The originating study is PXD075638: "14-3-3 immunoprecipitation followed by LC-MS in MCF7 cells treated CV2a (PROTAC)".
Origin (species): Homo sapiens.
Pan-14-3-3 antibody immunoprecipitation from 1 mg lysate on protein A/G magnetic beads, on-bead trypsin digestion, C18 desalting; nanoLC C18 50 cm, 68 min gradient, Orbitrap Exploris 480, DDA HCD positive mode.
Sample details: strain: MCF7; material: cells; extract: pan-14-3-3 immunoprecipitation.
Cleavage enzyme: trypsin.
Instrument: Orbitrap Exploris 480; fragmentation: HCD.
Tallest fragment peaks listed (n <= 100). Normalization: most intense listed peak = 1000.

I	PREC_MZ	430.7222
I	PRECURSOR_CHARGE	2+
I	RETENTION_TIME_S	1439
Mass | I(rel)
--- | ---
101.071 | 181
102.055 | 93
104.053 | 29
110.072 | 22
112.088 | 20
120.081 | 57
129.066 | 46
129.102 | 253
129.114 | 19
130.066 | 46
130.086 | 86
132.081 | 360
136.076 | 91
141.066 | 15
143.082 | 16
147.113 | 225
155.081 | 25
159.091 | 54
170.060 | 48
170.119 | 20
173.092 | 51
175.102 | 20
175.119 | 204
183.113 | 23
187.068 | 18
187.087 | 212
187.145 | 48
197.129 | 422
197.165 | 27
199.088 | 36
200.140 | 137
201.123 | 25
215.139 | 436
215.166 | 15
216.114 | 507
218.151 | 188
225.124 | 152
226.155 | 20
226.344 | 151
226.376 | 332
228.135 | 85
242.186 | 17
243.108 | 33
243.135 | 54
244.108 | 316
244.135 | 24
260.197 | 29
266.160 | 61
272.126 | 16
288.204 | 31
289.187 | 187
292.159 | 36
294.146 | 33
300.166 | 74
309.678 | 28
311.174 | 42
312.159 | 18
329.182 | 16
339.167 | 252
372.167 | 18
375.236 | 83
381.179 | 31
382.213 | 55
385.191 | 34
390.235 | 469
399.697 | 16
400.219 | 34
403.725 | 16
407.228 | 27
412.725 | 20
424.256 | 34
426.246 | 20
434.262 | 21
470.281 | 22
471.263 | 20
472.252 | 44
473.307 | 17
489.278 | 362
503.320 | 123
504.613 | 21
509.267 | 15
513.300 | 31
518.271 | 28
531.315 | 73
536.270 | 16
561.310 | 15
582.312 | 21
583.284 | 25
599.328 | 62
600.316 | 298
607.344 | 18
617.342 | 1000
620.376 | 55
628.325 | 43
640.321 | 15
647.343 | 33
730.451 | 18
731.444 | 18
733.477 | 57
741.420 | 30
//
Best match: GWQNSIR
Chance of being right: 98%
Precursor error: -0.2 ppm; Backbone bonds with an ion: 5 of 6
Peak annotations:
175.119: y1 +R
288.204: y2 +I
375.236: y3 +S
489.278: y4 +N
617.342: y5 +Q
244.108: b2 +GW
372.167: b3 +Q
471.263: y4-H2O
472.252: y4-NH3
599.328: y5-H2O
600.316: y5-NH3
300.166: y5-H2O++
216.114: a2
101.071: imm(Q)
112.088: imm(R-NH3)
129.114: imm(R)
159.091: imm(W)